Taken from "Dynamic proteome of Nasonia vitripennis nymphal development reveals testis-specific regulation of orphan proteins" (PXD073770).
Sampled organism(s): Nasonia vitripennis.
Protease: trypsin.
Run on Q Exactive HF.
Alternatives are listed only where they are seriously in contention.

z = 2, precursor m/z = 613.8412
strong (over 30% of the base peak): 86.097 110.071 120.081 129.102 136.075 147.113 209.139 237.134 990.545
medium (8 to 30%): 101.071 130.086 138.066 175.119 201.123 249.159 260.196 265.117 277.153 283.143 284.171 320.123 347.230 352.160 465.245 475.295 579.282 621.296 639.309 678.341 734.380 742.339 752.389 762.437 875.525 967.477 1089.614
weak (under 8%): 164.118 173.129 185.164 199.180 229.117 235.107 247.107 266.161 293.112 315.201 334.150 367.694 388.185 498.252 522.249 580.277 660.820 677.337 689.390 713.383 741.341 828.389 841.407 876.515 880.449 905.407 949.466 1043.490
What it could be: {"HVDLSSIQSLK": 0.99}
Modifications: none | Molecular formula: C53H91N15O18 | Precursor mass error: +1.0 ppm | Share of listed intensity explained: 65% | Protein match: TATA-binding protein interacting (TIP20) domain-containing protein (A0A7M7G789) | Organism: Nasonia vitripennis
Ion assignments:
mz,ion
110.071,imm(H)
209.139,a2
237.134,b2
990.545,y9
86.097,imm(L/I)
129.102,y1-H2O
147.113,y1
1089.614,y10
347.230,y3
130.086,y1-NH3
875.525,y8
352.160,b3
762.437,y7
260.196,y2
101.071,imm(Q)
201.123,internal LS
734.380,b7-H2O
752.389,b7
967.477,b9
639.309,b6
465.245,b4
621.296,b6-H2O
949.466,b9-H2O
334.150,b3-H2O
367.694,b7-H2O++
880.449,b8
173.129,internal LS-CO
229.117,internal DL